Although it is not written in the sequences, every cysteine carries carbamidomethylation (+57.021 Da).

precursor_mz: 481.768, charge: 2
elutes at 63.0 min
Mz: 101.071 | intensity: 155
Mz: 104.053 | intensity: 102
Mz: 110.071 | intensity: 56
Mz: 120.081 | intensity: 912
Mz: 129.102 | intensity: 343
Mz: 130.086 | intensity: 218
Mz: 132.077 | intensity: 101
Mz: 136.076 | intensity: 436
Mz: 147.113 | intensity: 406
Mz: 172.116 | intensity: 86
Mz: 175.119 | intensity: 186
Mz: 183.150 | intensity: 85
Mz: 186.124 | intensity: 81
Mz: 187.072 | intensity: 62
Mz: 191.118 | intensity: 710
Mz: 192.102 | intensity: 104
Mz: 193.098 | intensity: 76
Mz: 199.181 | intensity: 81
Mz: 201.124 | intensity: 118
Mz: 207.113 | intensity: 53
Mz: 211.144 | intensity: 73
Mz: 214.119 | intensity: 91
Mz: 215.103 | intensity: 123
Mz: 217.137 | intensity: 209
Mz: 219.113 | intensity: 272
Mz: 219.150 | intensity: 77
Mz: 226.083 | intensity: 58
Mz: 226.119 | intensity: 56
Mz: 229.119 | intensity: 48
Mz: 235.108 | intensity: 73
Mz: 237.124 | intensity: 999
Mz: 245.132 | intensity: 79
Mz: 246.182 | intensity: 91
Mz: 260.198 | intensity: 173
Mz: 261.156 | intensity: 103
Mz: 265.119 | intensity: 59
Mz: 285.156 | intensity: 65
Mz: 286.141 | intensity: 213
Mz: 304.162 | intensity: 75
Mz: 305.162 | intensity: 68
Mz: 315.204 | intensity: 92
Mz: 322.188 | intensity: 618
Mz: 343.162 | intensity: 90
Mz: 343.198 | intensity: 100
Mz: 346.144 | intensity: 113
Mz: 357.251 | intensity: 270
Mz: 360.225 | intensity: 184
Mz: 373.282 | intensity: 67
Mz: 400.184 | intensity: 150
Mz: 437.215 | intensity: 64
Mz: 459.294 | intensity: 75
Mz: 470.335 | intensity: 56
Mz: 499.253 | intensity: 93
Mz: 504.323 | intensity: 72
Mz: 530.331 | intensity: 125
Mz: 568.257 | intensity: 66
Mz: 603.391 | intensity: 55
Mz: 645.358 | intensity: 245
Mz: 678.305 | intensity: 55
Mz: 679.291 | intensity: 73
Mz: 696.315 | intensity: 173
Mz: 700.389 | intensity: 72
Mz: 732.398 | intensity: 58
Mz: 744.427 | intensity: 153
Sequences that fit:
1. AFVDAVNVK [0.99]
Mods: none | Chemical formula: C44H71N11O13 | Theoretical neutral mass: 961.5233 Da | Intensity explained: 41% | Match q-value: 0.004 | Neutral mass: 961.521 Da | Specificity: one end was not made by the enzyme
Peak identities:
  120.081 imm F
  191.118 a2
  147.113 y1
  129.102 y1-H2O
  219.113 b2
  645.358 y6
  130.086 y1-NH3
  286.141 internal VDA
  360.225 y3
  744.427 y7
  400.184 internal DAVN
  530.331 y5
  343.198 y3-NH3
  246.182 y2
  459.294 y4
  285.156 internal AVN

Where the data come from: The sample derives from Fusobacterium nucleatum subsp. nucleatum ATCC 23726. Experimental condition: strain: ATCC 23726; material: cells; genome: NZ_CP028109.1. Proteolytic enzyme: trypsin. Acquisition details: instrument Orbitrap Fusion, fragmentation HCD.